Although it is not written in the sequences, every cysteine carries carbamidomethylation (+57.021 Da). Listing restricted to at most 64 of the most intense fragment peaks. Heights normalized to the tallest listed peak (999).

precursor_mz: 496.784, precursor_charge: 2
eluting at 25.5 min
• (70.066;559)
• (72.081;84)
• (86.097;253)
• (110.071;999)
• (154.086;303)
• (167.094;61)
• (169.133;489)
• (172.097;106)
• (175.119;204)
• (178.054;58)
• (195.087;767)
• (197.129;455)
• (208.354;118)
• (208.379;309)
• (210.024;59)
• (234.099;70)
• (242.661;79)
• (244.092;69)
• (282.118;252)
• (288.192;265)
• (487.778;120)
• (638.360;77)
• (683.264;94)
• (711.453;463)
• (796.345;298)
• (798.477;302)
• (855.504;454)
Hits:
1) HGSPVLVQR (0.99)
Elemental formula: C43H73N15O12 | Intensity explained: 74% | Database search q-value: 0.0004 | Precursor neutral mass: 991.553 Da
Peaks accounted for:
• (70.066;559) (imm(P))
• (72.081;84) (imm(V))
• (86.097;253) (imm(L/I))
• (110.071;999) (imm(H))
• (154.086;303) (unknown)
• (167.094;61) (a2)
• (169.133;489) (internal PV-CO)
• (172.097;106) (unknown)
• (175.119;204) (y1)
• (178.054;58) (unknown)
• (195.087;767) (b2)
• (197.129;455) (internal PV)
• (208.354;118) (unknown)
• (208.379;309) (unknown)
• (210.024;59) (unknown)
• (234.099;70) (unknown)
• (242.661;79) (unknown)
• (244.092;69) (unknown)
• (282.118;252) (b3)
• (288.192;265) (unknown)
• (487.778;120) (precursor-H2O++)
• (638.360;77) (unknown)
• (683.264;94) (unknown)
• (711.453;463) (y6)
• (796.345;298) (unknown)
• (798.477;302) (y7)
• (855.504;454) (y8)

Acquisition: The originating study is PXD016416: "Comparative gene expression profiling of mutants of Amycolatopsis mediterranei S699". The sample is from Amycolatopsis mediterranei S699. Conditions of this sample: material: cells. Protein cleavage by trypsin. Acquired on Q Exactive.